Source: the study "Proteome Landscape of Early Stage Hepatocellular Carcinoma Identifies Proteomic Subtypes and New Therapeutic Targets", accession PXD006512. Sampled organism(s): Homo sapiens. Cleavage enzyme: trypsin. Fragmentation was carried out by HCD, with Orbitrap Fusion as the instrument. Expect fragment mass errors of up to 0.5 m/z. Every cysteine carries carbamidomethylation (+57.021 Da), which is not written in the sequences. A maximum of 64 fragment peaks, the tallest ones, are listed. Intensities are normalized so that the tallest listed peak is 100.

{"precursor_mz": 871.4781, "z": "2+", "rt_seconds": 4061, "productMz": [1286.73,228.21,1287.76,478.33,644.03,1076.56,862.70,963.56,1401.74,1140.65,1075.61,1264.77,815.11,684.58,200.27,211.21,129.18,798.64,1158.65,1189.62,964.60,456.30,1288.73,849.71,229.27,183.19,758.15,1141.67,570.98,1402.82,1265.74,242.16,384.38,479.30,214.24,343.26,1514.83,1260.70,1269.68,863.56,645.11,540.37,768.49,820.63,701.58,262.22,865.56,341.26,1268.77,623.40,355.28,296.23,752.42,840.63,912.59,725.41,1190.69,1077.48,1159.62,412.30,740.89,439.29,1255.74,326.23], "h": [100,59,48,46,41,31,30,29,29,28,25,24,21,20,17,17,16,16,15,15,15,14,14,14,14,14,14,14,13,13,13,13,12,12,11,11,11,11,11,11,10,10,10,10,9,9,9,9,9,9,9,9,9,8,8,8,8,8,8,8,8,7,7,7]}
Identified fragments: -
Proposed peptides: not identified
Measured neutral mass: 1740.942 Da